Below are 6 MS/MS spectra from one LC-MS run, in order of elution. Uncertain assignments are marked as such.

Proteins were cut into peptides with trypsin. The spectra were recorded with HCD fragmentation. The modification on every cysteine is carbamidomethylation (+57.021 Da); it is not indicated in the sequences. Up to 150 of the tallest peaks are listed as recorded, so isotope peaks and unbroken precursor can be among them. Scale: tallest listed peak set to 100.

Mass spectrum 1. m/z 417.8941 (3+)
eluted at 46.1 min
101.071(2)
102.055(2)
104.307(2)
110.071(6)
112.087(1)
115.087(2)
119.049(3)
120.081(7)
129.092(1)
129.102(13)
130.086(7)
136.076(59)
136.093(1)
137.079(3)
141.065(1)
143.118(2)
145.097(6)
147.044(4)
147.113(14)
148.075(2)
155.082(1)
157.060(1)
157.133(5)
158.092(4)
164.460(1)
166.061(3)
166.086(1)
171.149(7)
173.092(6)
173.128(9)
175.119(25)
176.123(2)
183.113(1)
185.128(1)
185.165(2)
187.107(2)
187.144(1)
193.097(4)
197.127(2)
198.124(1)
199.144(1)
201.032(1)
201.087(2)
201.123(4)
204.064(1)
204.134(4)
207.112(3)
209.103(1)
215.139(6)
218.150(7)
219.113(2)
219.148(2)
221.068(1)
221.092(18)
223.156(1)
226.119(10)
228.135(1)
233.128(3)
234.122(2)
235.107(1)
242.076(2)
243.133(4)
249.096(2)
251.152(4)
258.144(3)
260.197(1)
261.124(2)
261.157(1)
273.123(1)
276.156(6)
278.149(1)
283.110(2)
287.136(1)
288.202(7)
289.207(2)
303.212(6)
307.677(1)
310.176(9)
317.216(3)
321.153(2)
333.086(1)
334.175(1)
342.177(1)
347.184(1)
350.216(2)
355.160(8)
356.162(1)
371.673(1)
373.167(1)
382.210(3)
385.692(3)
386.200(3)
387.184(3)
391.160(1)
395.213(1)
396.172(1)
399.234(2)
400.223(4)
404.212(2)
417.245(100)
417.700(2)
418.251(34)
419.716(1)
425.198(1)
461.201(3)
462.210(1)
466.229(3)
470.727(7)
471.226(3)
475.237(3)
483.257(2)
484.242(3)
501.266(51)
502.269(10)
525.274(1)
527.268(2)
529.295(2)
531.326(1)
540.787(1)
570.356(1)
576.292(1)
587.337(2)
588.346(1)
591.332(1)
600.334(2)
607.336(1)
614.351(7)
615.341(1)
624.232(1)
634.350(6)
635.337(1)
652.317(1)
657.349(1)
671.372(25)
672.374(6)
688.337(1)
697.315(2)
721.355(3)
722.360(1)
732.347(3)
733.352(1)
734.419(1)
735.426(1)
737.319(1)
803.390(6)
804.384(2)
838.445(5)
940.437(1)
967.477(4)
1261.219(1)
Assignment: VVIHAGQDDLGK, probable, 90%
Explained intensity: 12% | Cleavage: one end was not made by the enzyme
Annotation: 101.071 (imm. Q), 110.071 (imm. H), 129.102 (y1-H2O), 130.086 (y1-NH3), 147.113 (y1), 171.149 (a2), 187.107 (y2-NH3), 199.144 (b2), 204.134 (y2), 317.216 (y3), 462.210 (y9-NH3++), 470.727 (y9++), 471.226 (y9++ 13C), 527.268 (y10++), 732.347 (y7), 733.352 (y7 13C), 803.390 (y8), 940.437 (y9)

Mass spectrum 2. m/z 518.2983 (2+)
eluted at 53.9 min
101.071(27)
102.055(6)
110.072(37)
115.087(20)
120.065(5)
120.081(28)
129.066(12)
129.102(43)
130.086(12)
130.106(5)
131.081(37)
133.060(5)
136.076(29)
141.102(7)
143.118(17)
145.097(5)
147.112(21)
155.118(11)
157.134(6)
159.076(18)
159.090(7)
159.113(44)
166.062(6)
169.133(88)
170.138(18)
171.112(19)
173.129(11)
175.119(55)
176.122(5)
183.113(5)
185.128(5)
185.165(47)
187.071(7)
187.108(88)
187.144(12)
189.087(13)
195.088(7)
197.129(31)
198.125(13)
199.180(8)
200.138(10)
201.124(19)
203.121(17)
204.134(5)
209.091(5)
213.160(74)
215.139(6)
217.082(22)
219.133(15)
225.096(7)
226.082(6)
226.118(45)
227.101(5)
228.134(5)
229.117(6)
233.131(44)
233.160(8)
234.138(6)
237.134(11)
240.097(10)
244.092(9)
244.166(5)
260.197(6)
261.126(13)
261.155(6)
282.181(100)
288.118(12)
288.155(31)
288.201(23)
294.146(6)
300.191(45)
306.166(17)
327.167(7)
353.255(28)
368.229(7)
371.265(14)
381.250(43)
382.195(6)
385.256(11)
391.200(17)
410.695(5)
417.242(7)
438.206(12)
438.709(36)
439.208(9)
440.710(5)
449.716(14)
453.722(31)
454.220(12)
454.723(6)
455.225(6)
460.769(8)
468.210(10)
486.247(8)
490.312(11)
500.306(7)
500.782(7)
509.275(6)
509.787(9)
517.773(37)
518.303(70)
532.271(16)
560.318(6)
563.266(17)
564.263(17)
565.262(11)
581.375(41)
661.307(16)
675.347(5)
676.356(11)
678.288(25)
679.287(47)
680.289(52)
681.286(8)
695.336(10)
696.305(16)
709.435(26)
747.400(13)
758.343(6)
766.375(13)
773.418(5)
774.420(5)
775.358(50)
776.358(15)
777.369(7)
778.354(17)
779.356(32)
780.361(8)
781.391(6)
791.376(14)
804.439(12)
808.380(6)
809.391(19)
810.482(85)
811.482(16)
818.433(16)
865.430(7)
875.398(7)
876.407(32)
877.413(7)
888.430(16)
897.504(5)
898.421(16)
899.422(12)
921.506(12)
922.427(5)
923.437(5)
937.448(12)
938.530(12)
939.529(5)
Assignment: PQTGAPVPLR, confident, 99%
Explained intensity: 18% | Cleavage: one end was not made by the enzyme
Annotation: 101.071 (imm. Q), 175.119 (y1), 176.122 (y1 13C), 198.125 (a2), 209.091 (b2-NH3), 226.118 (b2), 288.201 (y2), 327.167 (b3), 368.229 (y3-NH3), 385.256 (y3), 460.769 (y9-H2O++), 509.787 (precursor-NH3++), 518.303 (precursor++), 581.375 (y5), 709.435 (y7), 810.482 (y8), 811.482 (y8 13C), 921.506 (y9-NH3), 938.530 (y9), 939.529 (y9 13C)

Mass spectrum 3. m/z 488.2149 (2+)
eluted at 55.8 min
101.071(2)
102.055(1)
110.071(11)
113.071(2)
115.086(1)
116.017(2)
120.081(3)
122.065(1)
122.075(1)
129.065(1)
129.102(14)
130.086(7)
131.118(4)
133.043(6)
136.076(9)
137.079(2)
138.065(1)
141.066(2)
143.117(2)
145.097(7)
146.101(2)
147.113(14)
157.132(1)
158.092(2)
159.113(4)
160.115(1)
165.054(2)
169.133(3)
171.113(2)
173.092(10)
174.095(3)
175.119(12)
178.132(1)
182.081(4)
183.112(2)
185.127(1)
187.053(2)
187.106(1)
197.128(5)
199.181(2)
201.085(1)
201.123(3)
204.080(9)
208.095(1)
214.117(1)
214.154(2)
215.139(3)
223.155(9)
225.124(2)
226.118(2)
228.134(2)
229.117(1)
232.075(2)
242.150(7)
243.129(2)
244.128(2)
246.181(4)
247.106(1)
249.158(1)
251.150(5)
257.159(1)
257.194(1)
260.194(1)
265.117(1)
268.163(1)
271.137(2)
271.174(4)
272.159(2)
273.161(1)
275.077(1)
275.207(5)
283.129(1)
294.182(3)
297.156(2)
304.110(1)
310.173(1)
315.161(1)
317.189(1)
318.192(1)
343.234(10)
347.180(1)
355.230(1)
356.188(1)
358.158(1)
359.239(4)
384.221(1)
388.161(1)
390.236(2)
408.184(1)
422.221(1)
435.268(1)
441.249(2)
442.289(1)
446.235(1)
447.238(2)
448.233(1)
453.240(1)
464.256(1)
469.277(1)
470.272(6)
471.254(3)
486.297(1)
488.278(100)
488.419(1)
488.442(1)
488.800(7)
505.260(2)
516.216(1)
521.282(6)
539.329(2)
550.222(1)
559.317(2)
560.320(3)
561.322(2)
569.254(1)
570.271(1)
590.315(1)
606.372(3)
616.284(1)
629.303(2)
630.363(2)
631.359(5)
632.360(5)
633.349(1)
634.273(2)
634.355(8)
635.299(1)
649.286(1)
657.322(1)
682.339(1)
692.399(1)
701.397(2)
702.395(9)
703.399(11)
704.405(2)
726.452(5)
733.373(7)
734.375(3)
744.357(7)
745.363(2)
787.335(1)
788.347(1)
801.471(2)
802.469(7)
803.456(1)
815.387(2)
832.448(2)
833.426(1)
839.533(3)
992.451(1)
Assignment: CASSEFFK, probable, 85%
Explained intensity: 14% | Cleavage: one end was not made by the enzyme
Annotation: 102.055 (imm. E), 120.081 (imm. F), 129.102 (y1-H2O), 130.086 (y1-NH3), 133.043 (a1), 147.113 (y1), 204.080 (a2), 232.075 (b2), 294.182 (y2), 441.249 (y3), 657.322 (y5), 744.357 (y6), 745.363 (y6 13C), 815.387 (y7)

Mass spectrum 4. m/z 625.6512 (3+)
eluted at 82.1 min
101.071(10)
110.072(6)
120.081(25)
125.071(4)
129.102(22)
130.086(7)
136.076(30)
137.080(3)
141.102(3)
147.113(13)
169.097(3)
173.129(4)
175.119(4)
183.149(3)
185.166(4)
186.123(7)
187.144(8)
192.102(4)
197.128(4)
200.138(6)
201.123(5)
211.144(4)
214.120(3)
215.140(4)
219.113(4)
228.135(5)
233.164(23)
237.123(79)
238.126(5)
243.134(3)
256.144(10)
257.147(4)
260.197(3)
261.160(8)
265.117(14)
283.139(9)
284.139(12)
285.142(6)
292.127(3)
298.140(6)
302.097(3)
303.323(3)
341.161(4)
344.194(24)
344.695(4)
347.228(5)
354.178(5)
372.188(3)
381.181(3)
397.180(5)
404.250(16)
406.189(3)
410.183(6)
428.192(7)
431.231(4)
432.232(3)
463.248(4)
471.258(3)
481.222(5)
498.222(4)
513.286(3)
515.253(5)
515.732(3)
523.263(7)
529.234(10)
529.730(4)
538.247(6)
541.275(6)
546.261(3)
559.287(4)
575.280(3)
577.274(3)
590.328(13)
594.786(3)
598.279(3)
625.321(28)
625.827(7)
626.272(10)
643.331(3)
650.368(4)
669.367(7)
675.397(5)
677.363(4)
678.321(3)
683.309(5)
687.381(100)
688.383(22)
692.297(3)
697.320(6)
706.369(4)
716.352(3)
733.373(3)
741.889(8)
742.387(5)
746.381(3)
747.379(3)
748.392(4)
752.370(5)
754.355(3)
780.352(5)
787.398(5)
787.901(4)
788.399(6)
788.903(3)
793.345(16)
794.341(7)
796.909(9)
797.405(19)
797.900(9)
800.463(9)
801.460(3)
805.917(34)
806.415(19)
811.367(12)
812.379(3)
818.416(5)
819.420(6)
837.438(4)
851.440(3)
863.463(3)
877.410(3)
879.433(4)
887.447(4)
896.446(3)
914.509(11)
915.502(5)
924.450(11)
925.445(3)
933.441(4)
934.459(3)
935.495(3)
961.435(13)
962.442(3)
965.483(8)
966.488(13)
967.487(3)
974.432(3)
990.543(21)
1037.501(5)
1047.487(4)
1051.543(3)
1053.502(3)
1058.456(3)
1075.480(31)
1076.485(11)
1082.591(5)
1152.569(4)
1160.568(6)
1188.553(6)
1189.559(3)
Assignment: TYQERDPANLPWGSLK, confident, 99%
Explained intensity: 63% | Cleavage: one end was not made by the enzyme
Annotation: 101.071 (imm. Q), 129.102 (y1-H2O), 130.086 (y1-NH3), 136.076 (imm. Y), 137.080 (imm. Y 13C), 141.102 (internal-PA-CO), 147.113 (y1), 169.097 (internal-PA), 173.129 (internal-SL-CO), 183.149 (internal-LP-CO), 200.138 (internal-NL-CO), 201.123 (internal-SL), 211.144 (internal-LP), 228.135 (internal-NL), 237.123 (a2), 238.126 (a2 13C), 256.144 (internal-PW-CO), 257.147 (internal-PW-CO 13C), 260.197 (y2), 265.117 (b2), 283.139 (internal-PAN), 284.139 (internal-PW), 292.127 (internal-YQ), 341.161 (internal-PWG), 344.194 (y6++), 344.695 (y6++ 13C), 347.228 (y3), 397.180 (b6++), 404.250 (y4), 428.192 (internal-PWGS), 481.222 (b8++), 529.234 (b9-H2O++), 529.730 (b9-NH3++), 538.247 (b9++), 541.275 (internal-PWGSL), 577.274 (internal-YQER), 590.328 (y5), 594.786 (b10++), 669.367 (y6-H2O), 677.363 (y12++), 678.321 (b5), 687.381 (y6), 688.383 (y6 13C), 733.373 (y13-NH3++), 741.889 (y13++), 742.387 (y13++ 13C), 793.345 (b6), 794.341 (b6 13C), 796.909 (y14-H2O++), 797.405 (y14-NH3++), 797.900 (y14-NH3++ 13C), 800.463 (y7), 801.460 (y7 13C), 805.917 (y14++), 806.415 (y14++ 13C), 887.447 (y15++), 914.509 (y8), 933.441 (a8), 961.435 (b8), 962.442 (b8 13C), 1047.487 (a9), 1058.456 (b9-NH3), 1075.480 (b9), 1076.485 (b9 13C), 1082.591 (y10), 1160.568 (a10), 1188.553 (b10), 1189.559 (b10 13C)

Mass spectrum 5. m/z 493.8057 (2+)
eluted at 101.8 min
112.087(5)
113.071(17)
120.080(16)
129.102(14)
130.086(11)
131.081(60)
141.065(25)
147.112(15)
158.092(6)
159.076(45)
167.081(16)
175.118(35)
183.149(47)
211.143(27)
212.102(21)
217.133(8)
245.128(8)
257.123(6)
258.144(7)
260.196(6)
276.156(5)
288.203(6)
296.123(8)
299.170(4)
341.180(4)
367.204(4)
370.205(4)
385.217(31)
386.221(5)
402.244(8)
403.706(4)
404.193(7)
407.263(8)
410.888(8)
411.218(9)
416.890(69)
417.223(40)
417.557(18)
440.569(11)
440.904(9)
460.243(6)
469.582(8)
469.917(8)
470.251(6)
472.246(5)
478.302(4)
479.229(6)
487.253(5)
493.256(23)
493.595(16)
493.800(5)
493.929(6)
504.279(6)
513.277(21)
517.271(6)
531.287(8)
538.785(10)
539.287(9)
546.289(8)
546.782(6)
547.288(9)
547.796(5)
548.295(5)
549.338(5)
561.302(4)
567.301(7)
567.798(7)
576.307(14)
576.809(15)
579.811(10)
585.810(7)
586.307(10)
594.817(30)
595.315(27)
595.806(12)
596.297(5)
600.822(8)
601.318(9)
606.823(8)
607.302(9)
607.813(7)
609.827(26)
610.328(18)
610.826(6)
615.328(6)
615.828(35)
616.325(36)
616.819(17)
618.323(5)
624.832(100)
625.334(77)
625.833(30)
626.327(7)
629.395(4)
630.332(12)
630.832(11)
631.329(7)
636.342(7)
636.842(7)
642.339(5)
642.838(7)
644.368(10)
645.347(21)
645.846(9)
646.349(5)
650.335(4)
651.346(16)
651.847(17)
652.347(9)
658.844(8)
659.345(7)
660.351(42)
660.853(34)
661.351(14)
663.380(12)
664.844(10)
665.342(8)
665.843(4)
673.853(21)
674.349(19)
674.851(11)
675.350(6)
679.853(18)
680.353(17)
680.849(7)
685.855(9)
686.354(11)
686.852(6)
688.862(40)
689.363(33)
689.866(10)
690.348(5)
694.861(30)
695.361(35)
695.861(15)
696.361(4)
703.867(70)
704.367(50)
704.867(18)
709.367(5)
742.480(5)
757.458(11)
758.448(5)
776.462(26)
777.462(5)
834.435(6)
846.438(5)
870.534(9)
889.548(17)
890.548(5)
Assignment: PLINAAFLK, likely, 80%
Annotation: 120.080 (imm. F), 129.102 (y1-H2O), 130.086 (y1-NH3), 147.112 (y1), 183.149 (a2), 211.143 (b2), 260.196 (y2), 407.263 (y3), 478.302 (y4), 549.338 (y5), 663.380 (y6), 776.462 (y7), 777.462 (y7 13C), 889.548 (y8), 890.548 (y8 13C)

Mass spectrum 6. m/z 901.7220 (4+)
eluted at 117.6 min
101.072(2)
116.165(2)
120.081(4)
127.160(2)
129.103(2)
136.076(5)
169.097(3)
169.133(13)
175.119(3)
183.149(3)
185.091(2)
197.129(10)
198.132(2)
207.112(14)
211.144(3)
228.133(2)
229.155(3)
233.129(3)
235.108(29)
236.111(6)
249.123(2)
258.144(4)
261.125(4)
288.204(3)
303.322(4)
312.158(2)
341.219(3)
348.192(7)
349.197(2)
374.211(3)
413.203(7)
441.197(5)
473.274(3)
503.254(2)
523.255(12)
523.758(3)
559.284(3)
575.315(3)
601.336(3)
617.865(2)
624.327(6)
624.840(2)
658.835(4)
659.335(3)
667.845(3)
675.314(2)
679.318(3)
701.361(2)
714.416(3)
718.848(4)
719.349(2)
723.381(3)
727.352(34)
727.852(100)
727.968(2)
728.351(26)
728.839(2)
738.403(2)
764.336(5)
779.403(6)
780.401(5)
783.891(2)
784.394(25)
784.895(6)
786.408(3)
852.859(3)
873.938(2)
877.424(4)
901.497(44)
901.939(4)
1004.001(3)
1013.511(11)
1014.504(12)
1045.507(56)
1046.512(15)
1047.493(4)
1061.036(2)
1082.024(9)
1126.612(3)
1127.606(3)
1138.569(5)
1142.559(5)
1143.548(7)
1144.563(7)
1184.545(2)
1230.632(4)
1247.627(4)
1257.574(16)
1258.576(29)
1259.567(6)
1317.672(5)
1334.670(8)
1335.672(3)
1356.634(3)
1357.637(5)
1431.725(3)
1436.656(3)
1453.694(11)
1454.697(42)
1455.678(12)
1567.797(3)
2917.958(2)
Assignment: QAVAHIANQSNLSPSVEPYIVQLVPAICTNAGNK, probable, 90%
Explained intensity: 20% | Cleavage: one end was not made by the enzyme
Annotation: 101.072 (a1), 129.103 (y1-H2O), 136.076 (imm. Y), 503.254 (y5), 523.255 (y10++), 523.758 (y10++ 13C), 624.327 (b12++), 658.835 (b13-H2O++), 659.335 (b13-H2O++ 13C), 667.845 (b13++), 764.336 (y7), 873.938 (b17++), 877.424 (y8), 1004.001 (b19++), 1045.507 (y10), 1046.512 (y10 13C), 1126.612 (y21-H2O++), 1230.632 (b23++), 1247.627 (b12), 1317.672 (b13-NH3), 1334.670 (b13), 1335.672 (b13 13C), 1431.725 (b14)